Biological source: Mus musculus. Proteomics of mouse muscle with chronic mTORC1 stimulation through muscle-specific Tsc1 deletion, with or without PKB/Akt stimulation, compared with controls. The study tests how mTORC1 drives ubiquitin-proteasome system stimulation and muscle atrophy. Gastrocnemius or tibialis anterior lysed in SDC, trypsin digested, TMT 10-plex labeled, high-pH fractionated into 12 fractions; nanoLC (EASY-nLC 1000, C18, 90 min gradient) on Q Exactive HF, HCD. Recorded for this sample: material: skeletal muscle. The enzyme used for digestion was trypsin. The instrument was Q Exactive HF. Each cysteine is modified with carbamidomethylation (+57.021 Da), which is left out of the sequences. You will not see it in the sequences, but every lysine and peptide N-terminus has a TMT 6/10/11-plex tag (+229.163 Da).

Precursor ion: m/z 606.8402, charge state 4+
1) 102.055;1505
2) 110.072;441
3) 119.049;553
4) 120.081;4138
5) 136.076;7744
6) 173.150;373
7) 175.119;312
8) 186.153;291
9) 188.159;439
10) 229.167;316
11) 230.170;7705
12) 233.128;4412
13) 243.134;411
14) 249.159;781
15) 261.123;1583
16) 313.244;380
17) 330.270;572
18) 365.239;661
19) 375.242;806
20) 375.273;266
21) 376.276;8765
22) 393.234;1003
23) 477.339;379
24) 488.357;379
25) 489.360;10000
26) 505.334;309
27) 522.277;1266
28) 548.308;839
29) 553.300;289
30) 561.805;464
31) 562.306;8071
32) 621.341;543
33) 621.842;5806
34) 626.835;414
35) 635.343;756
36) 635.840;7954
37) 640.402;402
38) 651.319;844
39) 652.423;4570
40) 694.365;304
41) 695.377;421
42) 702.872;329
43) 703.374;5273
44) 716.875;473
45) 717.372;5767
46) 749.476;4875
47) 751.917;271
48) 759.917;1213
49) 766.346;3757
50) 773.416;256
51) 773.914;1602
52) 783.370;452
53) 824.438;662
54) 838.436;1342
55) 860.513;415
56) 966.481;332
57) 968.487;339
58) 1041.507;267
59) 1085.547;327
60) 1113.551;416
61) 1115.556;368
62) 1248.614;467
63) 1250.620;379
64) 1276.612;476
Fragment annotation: immonium E = 102.055 | immonium F = 120.081 | immonium Y = 136.076 | intact tag = 230.170 | int(PY-CO) = 233.128 | int(LE) = 243.134 | int(PY) = 261.123 | a1+ = 365.239 | y4++ = 375.242 | y1+ = 376.276 | b1+ = 393.234 | int(KF-CO) = 477.339 | y2+ = 489.360 | int(KF) = 505.334 | b2+ = 522.277 | b5-H2O++ = 553.300 | b5++ = 562.306 | b6-H2O++ = 626.835 | b6++ = 635.840 | b3+ = 651.319 | y3+ = 652.423 | b7++ = 717.372 | y4+ = 749.476 | b4+ = 766.346 | b8++ = 773.914 | b9++ = 838.436 | y5-H2O+ = 860.513 | b11++ = 968.487
Candidates, best first:
#1 YEEDKFYLEPYLK (confidence 99%)
Mods: only the fixed ones
Error: +3.5 ppm
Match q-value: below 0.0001
Protein match: Cytochrome b-c1 complex subunit 7 (Uqcrb, Q9D855)
Protein positions: 84-96
Organism: Mus musculus
Measured neutral mass: 2423.332 Da
Order not shown by the fragments: none